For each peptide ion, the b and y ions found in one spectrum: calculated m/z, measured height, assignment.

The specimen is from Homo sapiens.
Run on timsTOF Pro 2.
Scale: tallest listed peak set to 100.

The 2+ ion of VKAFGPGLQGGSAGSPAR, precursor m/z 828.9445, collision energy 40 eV
299.208/100[b3] 343.209/30[y3] 446.276/11[b4] 487.262/68[y5] 503.298/34[b5] 558.299/11[y6] 657.372/27[b7] 759.374/61[y9] 770.456/49[b8] 887.433/72[y10]
1057.538/88[y12] 1154.591/33[y13] 1211.613/44[y14] 1358.681/53[y15] 1429.718/47[y16]

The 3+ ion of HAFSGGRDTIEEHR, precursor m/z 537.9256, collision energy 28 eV
312.178/43[y2] 356.172/22[b3] 357.178/36[b7^2] 414.691/11[b8^2] 441.220/21[y3] 443.204/23[b4] 450.215/17[y7^2] 465.215/5[b9^2] 521.757/22[b10^2] 528.265/13[y8^2]
556.776/9[y9^2] 570.263/14[y4] 585.286/19[y10^2] 586.278/30[b11^2] 628.803/40[y11^2] 650.799/19[b12^2] 683.347/10[y5] 702.337/100[y12^2] 719.329/11[b13^2] 737.855/77[y13^2]
784.395/21[y6] 899.422/4[y7] 1300.592/17[b12]

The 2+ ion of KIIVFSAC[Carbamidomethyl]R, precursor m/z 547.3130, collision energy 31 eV
355.270/100[b3] 406.187/29[y3] 454.339/22[b4] 493.219/38[y4] 640.287/73[y5] 739.356/46[y6] 852.440/31[y7] 965.524/27[y8]

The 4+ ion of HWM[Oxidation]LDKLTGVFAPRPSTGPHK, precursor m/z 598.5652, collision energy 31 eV
324.146/25[b2] 381.224/34[y3] 470.739/42[b7^2] 471.181/10[b3] 521.263/49[b8^2] 524.288/19[y10^2] 539.294/50[y5] 584.265/15[b4] 597.823/28[y11^2] 626.326/8[y6]
647.357/21[y12^2] 675.867/27[y13^2] 699.292/47[b5] 723.378/43[y7] 726.391/8[y14^2] 782.933/47[y15^2] 827.387/100[b6] 834.938/25[b14^2] 976.532/18[y9] 1047.569/21[y10]